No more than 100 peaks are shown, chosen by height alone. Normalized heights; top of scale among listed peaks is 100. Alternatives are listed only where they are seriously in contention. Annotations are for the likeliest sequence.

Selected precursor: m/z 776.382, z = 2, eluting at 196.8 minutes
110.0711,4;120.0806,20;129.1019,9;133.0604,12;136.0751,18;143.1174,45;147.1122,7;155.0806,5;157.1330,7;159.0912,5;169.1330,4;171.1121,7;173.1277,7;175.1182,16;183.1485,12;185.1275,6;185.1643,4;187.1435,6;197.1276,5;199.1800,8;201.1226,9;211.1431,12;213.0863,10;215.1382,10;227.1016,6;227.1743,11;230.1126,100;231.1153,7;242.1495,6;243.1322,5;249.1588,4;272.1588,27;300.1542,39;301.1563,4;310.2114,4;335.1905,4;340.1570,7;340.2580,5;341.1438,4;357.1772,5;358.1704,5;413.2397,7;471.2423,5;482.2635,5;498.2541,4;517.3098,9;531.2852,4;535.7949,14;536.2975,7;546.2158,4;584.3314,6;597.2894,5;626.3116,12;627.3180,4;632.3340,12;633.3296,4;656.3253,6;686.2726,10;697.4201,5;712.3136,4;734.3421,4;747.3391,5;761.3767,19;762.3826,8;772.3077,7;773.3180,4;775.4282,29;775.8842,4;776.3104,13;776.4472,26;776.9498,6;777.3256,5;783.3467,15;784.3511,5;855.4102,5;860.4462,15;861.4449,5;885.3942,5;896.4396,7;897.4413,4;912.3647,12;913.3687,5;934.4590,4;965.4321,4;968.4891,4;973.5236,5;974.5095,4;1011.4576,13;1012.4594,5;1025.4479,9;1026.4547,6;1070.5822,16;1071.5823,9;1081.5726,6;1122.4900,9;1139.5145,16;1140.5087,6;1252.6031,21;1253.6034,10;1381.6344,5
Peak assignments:
147.11 → y1 +K
335.19 → y3 +ST
482.26 → y4 +F
597.29 → y5 +D
712.31 → y6 +D
783.35 → y7 +A
896.44 → y8 +I
1011.46 → y9 +D
1139.51 → y10 +Q
1252.60 → y11 +I
1381.63 → y12 +E
171.11 → b1 +(cam)-L
300.15 → b2 +E
413.24 → b3 +I
656.33 → b5 +QD
129.10 → y1-H2O
1122.49 → y10-NH3
143.12 → a1
272.16 → a2
357.18 → internal-IQD
120.08 → immonium F
301.16 → b2 M+1
784.35 → y7 M+1
897.44 → y8 M+1
1012.46 → y9 M+1
1140.51 → y10 M+1
1253.60 → y11 M+1
Call: (cam)-LEIQDIADDFSTK (prob. 85%)
PTMs: carbamidomethylation on the N-terminus; Share of listed intensity explained: 31%; Backbone bonds with an ion: 11 of 12; Order not fixed by the main ion series: S11-T12

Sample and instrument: Sample conditions: organism: Synechococcus; treatment: cyanophage infection. Digestion enzyme: trypsin. These are HCD spectra acquired on Q Exactive.